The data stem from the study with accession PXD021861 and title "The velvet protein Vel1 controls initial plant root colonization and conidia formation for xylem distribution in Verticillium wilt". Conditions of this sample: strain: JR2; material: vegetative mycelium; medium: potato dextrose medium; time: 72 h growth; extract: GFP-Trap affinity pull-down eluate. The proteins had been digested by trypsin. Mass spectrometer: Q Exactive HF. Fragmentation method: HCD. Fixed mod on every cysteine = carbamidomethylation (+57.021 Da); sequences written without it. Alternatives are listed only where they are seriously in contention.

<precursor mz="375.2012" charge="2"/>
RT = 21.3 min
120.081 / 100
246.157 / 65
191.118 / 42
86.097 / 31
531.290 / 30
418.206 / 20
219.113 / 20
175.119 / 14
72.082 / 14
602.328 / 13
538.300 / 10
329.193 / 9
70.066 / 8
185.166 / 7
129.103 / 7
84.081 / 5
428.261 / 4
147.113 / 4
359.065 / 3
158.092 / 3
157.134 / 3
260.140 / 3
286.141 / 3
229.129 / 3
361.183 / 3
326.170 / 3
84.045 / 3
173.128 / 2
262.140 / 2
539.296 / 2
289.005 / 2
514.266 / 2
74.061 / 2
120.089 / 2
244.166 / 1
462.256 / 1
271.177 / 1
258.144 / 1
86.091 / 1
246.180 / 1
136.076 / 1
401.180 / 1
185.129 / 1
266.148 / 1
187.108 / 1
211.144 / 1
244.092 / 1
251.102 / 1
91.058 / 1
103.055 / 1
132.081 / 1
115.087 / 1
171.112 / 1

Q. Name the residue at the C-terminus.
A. R, arginine.

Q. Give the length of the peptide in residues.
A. Number of residues: 7.

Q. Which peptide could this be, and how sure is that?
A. FALGDAR [almost certain]

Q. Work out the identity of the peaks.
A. 86.097 = imm L/I, 120.081 = imm F, 157.134 = internal AL-CO, 158.092 = y1-NH3, 171.112 = internal LG, 175.119 = y1, 185.129 = internal AL, 191.118 = a2, 219.113 = b2, 229.129 = y2-NH3, 244.092 = internal GDA, 246.157 = y2, 266.148 = y5²⁺, 286.141 = internal LGD, 361.183 = y3, 401.180 = y4-NH3, 418.206 = y4, 514.266 = y5-NH3, 531.290 = y5, 602.328 = y6

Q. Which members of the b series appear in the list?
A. b2.

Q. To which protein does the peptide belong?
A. SGTA homodimerisation domain-containing protein (BJF96_g8422, A0AA44WB50), residues 189 to 195; it is shared, with other genes numbering 1.

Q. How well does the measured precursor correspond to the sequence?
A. +1.4 ppm, based on a calculated m/z of 375.2007.